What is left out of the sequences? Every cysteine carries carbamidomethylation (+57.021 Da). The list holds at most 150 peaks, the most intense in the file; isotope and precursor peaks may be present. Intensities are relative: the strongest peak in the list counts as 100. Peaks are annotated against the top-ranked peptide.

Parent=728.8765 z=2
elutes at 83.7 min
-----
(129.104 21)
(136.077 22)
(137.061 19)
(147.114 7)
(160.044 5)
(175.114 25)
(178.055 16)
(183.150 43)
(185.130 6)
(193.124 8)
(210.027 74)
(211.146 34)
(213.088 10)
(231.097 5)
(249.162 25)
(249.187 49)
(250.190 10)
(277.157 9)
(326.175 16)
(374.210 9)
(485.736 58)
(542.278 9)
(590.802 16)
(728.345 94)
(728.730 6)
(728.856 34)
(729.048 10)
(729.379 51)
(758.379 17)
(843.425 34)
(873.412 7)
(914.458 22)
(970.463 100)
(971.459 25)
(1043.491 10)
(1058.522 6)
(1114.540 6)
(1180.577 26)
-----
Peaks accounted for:
- 758.379: y7
- 873.412: y8 +D
- 970.463: y9 +P
- 485.736: y9(2+)
- 542.278: y10(2+) +L
- 590.802: y11(2+) +P
- 277.157: b2 +YL
- 374.210: b3 +P
- 843.425: b8
- 249.162: a2
- 183.150: int LP-28
- 211.146: int LP
- 213.088: int PD
- 326.175: int LPD
- 136.077: Y immonium
- 971.459: y9 13C
Call: YLPLPDGSVNPER - 99%
Chemical formula: C65H101N17O21; Mass error: +1.8 ppm; Explained intensity: 46%

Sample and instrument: The protease here was trypsin. Analysis was carried out on Q Exactive.